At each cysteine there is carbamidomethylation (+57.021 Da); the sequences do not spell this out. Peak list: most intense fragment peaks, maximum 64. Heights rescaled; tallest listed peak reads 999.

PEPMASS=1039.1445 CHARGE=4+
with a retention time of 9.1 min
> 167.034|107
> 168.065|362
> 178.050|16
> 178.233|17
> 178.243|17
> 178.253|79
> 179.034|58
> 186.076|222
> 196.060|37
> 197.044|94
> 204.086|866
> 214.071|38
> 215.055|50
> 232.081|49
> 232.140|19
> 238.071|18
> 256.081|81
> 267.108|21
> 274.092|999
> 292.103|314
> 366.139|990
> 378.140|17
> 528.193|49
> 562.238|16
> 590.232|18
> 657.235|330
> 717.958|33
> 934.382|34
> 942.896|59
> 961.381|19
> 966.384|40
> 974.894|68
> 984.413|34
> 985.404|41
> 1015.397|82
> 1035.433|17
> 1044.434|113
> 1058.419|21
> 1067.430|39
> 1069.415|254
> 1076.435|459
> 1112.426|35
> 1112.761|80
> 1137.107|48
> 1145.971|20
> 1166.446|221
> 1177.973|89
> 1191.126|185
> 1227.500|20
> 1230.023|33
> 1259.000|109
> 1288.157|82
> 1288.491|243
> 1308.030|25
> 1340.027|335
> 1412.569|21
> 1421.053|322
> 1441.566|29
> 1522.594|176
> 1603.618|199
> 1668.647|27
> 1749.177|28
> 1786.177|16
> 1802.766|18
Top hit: HEEGHM[Oxidation]LN[Glycan:HexNAc4Hex5NeuAc2]CTCFGQGR (confidence 0.90)
PTMs: oxidation on M6 and an N-glycan of composition HexNAc4Hex5NeuAc2 on N8; Molecular formula: C161H253N33O88S3; Precursor mass error: -0.2 ppm; Bonds covered: 4 of 15; Source protein: Fibronectin (FN1, P02751); Protein positions: 535-550; Organism: Homo sapiens; Neutral mass: 4152.549 Da; Residues whose order the peaks leave open: H1-E2, E3-H5, M6-N8, C9-Q14, G15-R16
Labelled peaks: 274.092 ox NeuAc-H2O, 366.139 ox HexHexNAc, 204.086 ox HexNAc, 1076.435 Y1 2+, 168.065 ox HexNAc-2H2O, 1340.027 Y4 2+, 657.235 ox HexHexNAcNeuAc, 1421.053 Y5 2+, 292.103 ox NeuAc, 186.076 ox HexNAc-H2O, 1259.000 Y3 2+, 1177.973 Y2 2+, 974.894 Y0 2+, 528.193 ox Hex2HexNAc, 985.404 y8, 717.958 Y1 3+, 267.108 b2, 232.140 y2, 590.232 b5, 378.140 b3-H2O, 562.238 a5

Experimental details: The sample was taken from Homo sapiens. Experimental condition: material: blood plasma IgG; clinical group: healthy control. Peptides were produced with trypsin as the protease. Instrument: Orbitrap Fusion Lumos; fragmentation: HCD.